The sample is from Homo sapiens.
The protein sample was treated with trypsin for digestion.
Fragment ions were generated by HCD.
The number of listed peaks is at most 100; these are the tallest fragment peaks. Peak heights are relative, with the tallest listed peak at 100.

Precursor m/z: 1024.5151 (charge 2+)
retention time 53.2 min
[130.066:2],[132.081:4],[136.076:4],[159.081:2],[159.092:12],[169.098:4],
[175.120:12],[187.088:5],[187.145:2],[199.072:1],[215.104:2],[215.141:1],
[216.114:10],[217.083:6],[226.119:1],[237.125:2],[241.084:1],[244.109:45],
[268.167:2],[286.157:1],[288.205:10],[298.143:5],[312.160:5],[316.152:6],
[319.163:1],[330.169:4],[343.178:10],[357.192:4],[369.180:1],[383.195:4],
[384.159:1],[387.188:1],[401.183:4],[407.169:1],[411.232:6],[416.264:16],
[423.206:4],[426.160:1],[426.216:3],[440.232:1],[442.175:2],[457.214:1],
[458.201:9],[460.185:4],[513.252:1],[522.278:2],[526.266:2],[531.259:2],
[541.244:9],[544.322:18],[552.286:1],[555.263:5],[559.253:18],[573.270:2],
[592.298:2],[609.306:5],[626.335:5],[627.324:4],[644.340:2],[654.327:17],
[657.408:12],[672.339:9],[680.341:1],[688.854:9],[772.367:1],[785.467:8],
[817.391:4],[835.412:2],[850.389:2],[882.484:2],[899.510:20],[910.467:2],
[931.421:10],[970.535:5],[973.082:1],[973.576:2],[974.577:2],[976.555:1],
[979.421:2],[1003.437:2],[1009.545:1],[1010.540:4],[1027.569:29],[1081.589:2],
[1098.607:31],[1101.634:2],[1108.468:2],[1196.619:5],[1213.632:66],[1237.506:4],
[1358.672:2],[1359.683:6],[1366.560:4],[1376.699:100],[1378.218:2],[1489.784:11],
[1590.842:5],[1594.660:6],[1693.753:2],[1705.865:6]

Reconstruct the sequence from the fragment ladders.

Precursor (2+) at m/z 1024.5151: neutral mass 2047.016 Da.

y ions in order from the C-terminus, measured from water plus a proton (19.018):
y1 175.120: +156.102 = R
y2 288.205: +113.085 = L/I
y3 416.264: +128.059 = Q
y4 544.322: +128.058 = Q
y5 657.408: +113.086 = L/I
y6 785.467: +128.059 = Q
y7 899.510: +114.043 = N
y8 1027.569: +128.059 = Q
y9 1098.607: +71.038 = A
y10 1213.632: +115.025 = possibly D
y11 1376.699: +163.067 = Y
y12 1489.784: +113.085 = L/I
y13 1590.842: +101.058 = T
y14 1705.865: +115.023 = D
Last y ion to whole peptide (MH+): 342.16 = an unassigned stretch

b ladder from the N-terminus, baseline proton = 1.007:
b2 244.109: +243.102 = possibly D + Q, or E + N, or G + W
b3 343.178: +99.069 = V
b4 458.201: +115.023 = D
b5 559.253: +101.052 = T
b6 672.339: +113.086 = L/I

These steps get as far as [243.102 Da]VDTLY[115.025 Da]AQNQLQQLR, leaving the gaps open. Each L may be isoleucine.

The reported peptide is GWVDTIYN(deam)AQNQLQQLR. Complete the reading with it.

243.102: GW, 243.101 by calculation
115.025: N(deam), 115.027 by calculation
Its calculated mass is 2047.012 Da, and the precursor gives 2047.016.

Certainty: 99%
Peak annotations: 136.076 is imm(Y), 159.092 is imm(W), 175.120 is y1, 187.145 is internal TI-CO, 199.072 is internal DT-H2O, 215.104 is internal VD, 215.141 is internal TI, 216.114 is a2, 217.083 is internal DT, 244.109 is b2, 286.157 is internal WV, 288.205 is y2, 298.143 is internal VDT-H2O, 316.152 is internal VDT, 330.169 is internal DTI, 343.178 is b3, 401.183 is internal WVD, 416.264 is y3, 458.201 is b4, 531.259 is a5, 541.244 is b5-H2O, 544.322 is y4, 559.253 is b5, 644.340 is a6, 654.327 is b6-H2O, 657.408 is y5, 672.339 is b6, 680.341 is y11-NH3++, 688.854 is y11++, 785.467 is y6, 817.391 is b7-H2O, 882.484 is y7-NH3, 899.510 is y7, 1010.540 is y8-NH3, 1027.569 is y8, 1081.589 is y9-NH3, 1098.607 is y9, 1213.632 is y10, 1359.683 is y11-NH3, 1376.699 is y11, 1489.784 is y12, 1590.842 is y13, 1705.865 is y14